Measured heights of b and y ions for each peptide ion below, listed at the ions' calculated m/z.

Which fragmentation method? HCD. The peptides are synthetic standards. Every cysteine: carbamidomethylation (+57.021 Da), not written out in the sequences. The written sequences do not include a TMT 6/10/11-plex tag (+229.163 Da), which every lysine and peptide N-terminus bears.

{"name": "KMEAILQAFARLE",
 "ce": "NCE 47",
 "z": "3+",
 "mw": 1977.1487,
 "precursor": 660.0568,
 "mzs": [1391.735, 1260.695, 1144.716, 1131.652, 1060.615, 1031.632, 947.531, 918.548, 847.511, 834.447, 718.469, 706.388, 672.410, 636.891, 635.351, 587.428, 572.862, 516.320, 488.283, 459.778, 424.259, 417.246, 359.738, 294.218, 261.145, 148.060],
 "intensities": [3, 3, 2, 7, 3, 5, 11, 11, 15, 9, 3, 16, 5, 20, 10, 8, 30, 49, 8, 64, 100, 6, 12, 16, 8, 4],
 "annotation": ["y12", "y11", "b6", "y10", "y9", "b5", "y8", "b4", "b3", "y7", "b2", "y6", "b8^2", "b7^2", "y5", "b1", "b6^2", "b5^2", "y4", "b4^2", "b3^2", "y3", "b2^2", "b1^2", "y2", "y1"]}

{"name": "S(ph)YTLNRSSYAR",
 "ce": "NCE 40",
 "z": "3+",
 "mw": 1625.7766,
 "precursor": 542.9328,
 "mzs": [726.840, 691.321, 615.815, 609.789, 583.283, 566.273, 534.283, 522.758, 496.251, 483.759, 427.217, 409.219, 397.169, 370.196, 246.156, 175.119],
 "intensities": [2, 2, 21, 2, 73, 5, 22, 2, 37, 18, 14, 16, 10, 9, 14, 100],
 "annotation": ["b10^2", "b9^2", "y10^2", "b8^2", "y5", "b7^2", "y9^2", "b6^2", "y4", "y8^2", "y7^2", "y3", "b1", "y6^2", "y2", "y1"]}

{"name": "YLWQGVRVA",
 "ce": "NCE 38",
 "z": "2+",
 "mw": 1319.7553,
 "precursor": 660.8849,
 "mzs": [976.545, 928.536, 877.477, 820.456, 815.452, 692.397, 629.373, 616.361, 566.827, 506.318, 501.314, 444.293, 393.234, 345.224, 189.123],
 "intensities": [13, 36, 34, 27, 35, 38, 21, 11, 100, 68, 21, 5, 92, 12, 15],
 "annotation": ["b6", "y8", "b5", "b4", "y7", "b3", "y6", "b8^2", "b7^2", "b2", "y5", "y4", "b1", "y3", "y2"]}

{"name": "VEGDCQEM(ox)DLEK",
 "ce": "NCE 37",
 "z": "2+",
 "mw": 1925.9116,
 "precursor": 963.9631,
 "mzs": [1598.688, 1551.650, 1469.645, 1309.524, 1297.597, 1194.497, 1047.461, 1009.507, 918.419, 880.465, 790.360, 733.429, 630.330, 618.402, 515.303, 505.318, 458.281, 376.276, 329.239],
 "intensities": [2, 2, 2, 5, 2, 2, 32, 2, 23, 5, 17, 24, 100, 94, 13, 37, 60, 91, 61],
 "annotation": ["y11", "b11", "y10", "b9", "y8", "b8", "b7", "y6", "b6", "y5", "b5", "y4", "b4", "y3", "b3", "y2", "b2", "y1", "b1"]}

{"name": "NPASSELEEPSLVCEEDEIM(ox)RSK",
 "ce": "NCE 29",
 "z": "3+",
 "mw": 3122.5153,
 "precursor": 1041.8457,
 "mzs": [1582.816, 1541.714, 1483.748, 1390.662, 1370.664, 1306.617, 1186.579, 1155.064, 1123.598, 1098.522, 1057.536, 1034.000, 1008.571, 969.479, 928.494, 820.895, 815.410, 771.360, 686.367, 626.824, 599.335, 562.303, 512.303, 504.789, 463.308, 441.266, 440.268, 376.276, 344.213, 310.208],
 "intensities": [10, 11, 27, 35, 7, 8, 92, 12, 17, 7, 51, 18, 10, 45, 31, 5, 44, 6, 13, 7, 21, 7, 22, 35, 12, 7, 6, 34, 100, 6],
 "annotation": ["b13", "y10", "b12", "y22^2", "b11", "y20^2", "b9", "y17^2", "y7", "y16^2", "b8", "y15^2", "y6", "y14^2", "b7", "y11^2", "b6", "y10^2", "b5", "y8^2", "b4", "y7^2", "b3", "y6^2", "y2", "b2", "y5^2", "y1", "b1", "y3^2"]}

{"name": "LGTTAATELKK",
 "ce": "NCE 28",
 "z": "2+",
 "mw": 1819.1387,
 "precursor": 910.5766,
 "mzs": [1477.899, 1444.878, 1420.878, 1319.830, 1218.782, 1147.745, 1087.620, 1076.708, 975.660, 974.536, 846.618, 845.493, 744.445, 739.453, 733.534, 722.942, 673.408, 660.419, 609.895, 602.371, 574.376, 538.858, 501.323, 400.276, 376.276, 343.254],
 "intensities": [76, 26, 18, 38, 45, 44, 25, 52, 21, 42, 46, 21, 47, 25, 43, 37, 41, 11, 9, 39, 20, 8, 40, 31, 100, 86],
 "annotation": ["y10", "b10", "y9", "y8", "y7", "y6", "b9", "y5", "y4", "b8", "y3", "b7", "b6", "y10^2", "y2", "b10^2", "b5", "y8^2", "y7^2", "b4", "y6^2", "y5^2", "b3", "b2", "y1", "b1"]}

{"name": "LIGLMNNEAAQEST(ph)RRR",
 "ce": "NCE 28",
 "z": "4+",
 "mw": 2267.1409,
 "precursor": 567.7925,
 "mzs": [871.527, 821.859, 757.484, 756.339, 699.318, 642.296, 626.444, 577.775, 542.256, 513.360, 506.738, 456.338, 343.254, 175.119],
 "intensities": [8, 5, 25, 36, 27, 24, 100, 56, 41, 60, 5, 8, 8, 8],
 "annotation": ["b6", "y13^2", "b5", "y12^2", "y11^2", "y10^2", "b4", "y9^2", "y8^2", "b3", "y7^2", "b2", "b1", "y1"]}

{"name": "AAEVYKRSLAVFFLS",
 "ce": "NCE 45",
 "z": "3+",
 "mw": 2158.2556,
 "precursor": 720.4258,
 "mzs": [897.538, 824.003, 780.461, 774.469, 763.419, 738.951, 682.409, 638.893, 600.355, 560.842, 501.287, 372.244, 301.207, 219.134, 106.050],
 "intensities": [8, 32, 7, 100, 10, 52, 21, 11, 36, 20, 69, 30, 52, 26, 9],
 "annotation": ["b12^2", "b11^2", "y11^2", "b10^2", "b5", "b9^2", "b8^2", "b7^2", "b4", "b6^2", "b3", "b2", "b1", "y2", "y1"]}

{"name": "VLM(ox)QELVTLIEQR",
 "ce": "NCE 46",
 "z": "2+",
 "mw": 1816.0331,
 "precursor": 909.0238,
 "mzs": [1228.690, 1100.631, 1058.612, 971.588, 959.543, 858.504, 846.459, 759.436, 717.417, 658.388, 589.358, 545.304, 442.323, 432.220, 329.239, 303.178, 175.119],
 "intensities": [6, 6, 1, 14, 5, 9, 13, 12, 6, 14, 9, 11, 51, 8, 100, 78, 61],
 "annotation": ["y10", "y9", "b7", "y8", "b6", "y7", "b5", "y6", "b4", "y5", "b3", "y4", "b2", "y3", "b1", "y2", "y1"]}

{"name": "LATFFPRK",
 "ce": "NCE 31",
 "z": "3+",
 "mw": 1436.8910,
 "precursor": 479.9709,
 "mzs": [1095.651, 1024.614, 906.529, 809.476, 776.498, 662.407, 629.430, 548.329, 531.819, 515.339, 512.811, 462.287, 414.291, 388.753, 376.276, 343.254, 315.218],
 "intensities": [3, 2, 2, 29, 2, 100, 3, 44, 14, 56, 9, 3, 11, 5, 29, 14, 15],
 "annotation": ["y7", "y6", "b6", "b5", "y4", "b4", "y3", "y7^2", "b7^2", "b3", "y6^2", "y5^2", "b2", "y4^2", "y1", "b1", "y3^2"]}

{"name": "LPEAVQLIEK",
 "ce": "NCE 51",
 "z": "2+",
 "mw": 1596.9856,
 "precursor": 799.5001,
 "mzs": [867.514, 859.545, 739.455, 731.486, 640.387, 628.377, 618.402, 569.350, 505.318, 440.307, 376.276, 343.254],
 "intensities": [6, 2, 12, 6, 36, 1, 13, 49, 28, 7, 43, 100],
 "annotation": ["b6", "y5", "b5", "y4", "b4", "y9^2", "y3", "b3", "y2", "b2", "y1", "b1"]}

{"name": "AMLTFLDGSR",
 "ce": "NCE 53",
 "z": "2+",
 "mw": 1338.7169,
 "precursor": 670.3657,
 "mzs": [793.448, 694.352, 646.380, 547.283, 545.332, 434.199, 432.248, 319.172, 301.207, 262.151, 175.119],
 "intensities": [2, 2, 20, 2, 38, 3, 76, 95, 100, 5, 76],
 "annotation": ["b5", "y6", "b4", "y5", "b3", "y4", "b2", "y3", "b1", "y2", "y1"]}

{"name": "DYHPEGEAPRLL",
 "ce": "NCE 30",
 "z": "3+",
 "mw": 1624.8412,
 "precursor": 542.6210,
 "mzs": [981.536, 884.484, 755.441, 698.420, 645.319, 641.333, 569.377, 564.762, 559.801, 529.243, 508.260, 498.340, 491.272, 464.722, 436.211, 371.690, 345.197, 323.163, 245.186, 132.102],
 "intensities": [18, 20, 48, 4, 83, 5, 14, 7, 1, 9, 30, 12, 100, 4, 22, 2, 18, 15, 1, 1],
 "annotation": ["y9", "y8", "y7", "y6", "b3", "y11^2", "y5", "b8^2", "y10^2", "b7^2", "b2", "y4", "y9^2", "b6^2", "b5^2", "b4^2", "b1", "b3^2", "y2", "y1"]}

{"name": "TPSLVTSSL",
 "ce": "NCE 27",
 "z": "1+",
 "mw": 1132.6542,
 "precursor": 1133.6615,
 "mzs": [1002.567, 915.535, 828.503, 803.451, 727.455, 628.387, 515.303, 506.282, 407.214, 331.218],
 "intensities": [33, 34, 46, 59, 100, 50, 14, 2, 1, 57],
 "annotation": ["b8", "b7", "b6", "y8", "b5", "b4", "b3", "y5", "y4", "b1"]}